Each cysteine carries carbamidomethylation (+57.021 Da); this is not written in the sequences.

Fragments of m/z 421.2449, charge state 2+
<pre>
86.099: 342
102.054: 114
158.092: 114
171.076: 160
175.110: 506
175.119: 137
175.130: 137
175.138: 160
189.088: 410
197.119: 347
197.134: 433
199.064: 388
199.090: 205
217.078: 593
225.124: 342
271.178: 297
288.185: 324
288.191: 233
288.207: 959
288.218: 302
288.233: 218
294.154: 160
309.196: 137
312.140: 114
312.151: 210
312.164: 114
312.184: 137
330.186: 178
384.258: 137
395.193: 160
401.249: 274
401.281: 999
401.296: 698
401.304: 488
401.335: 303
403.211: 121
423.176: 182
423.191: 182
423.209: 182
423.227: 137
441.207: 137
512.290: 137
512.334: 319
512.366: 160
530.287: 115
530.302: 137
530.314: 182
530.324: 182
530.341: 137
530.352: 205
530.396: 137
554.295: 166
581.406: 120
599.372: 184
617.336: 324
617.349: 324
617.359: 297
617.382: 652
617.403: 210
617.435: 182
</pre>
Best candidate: (pyro)-QLSELLR, moderate; else (pyro)-QLSEILR, very weak; else (pyro)-QISELLR, very weak
I/L variants: identical fragment masses.
Measured neutral mass: 840.475 Da
Fragment annotation (first sequence): y3 401.28; y2 288.21; a2 197.13; immonium L/I 86.10; b2 225.12; y4-H2O 512.33; y2-NH3 271.18; y5 617.36; b3 312.15; y5-H2O 599.37; b4-H2O 423.19; y4 530.32; b5 554.30; b3-H2O 294.15; y1 175.12; y5²⁺ 309.20; y3-NH3 384.26; b4 441.21; immonium E 102.05; y1-NH3 158.09

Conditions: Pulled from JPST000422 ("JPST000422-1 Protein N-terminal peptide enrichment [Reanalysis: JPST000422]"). Development of CHAMP, a method enriching protein N-terminal peptides by TrypN digestion followed by strong cation exchange chromatography without chemical derivatization. These runs are gradient SCX fractions of TrypN-digested HEK293T cell lysate peptides, each analysed by nanoLC-MS/MS to map where N-terminal and internal peptides elute. HEK293T lysate in PTS buffer, TrypN digestion, SDB StageTip desalting; SCX HPLC (BioIEX) KCl gradient at pH 2.6, 1-min fractions; C18 nanoLC-MS/MS on Orbitrap Fusion Lumos, HCD top10. The sample: run type: fraction series; organism: Homo sapiens; strain: HEK293T; material: cells; extract: TrypN digest, SCX salt gradient fractionation; fraction: SCX fraction 5. The protease here was trypsin. Measurements were performed with Orbitrap Fusion Lumos as the instrument.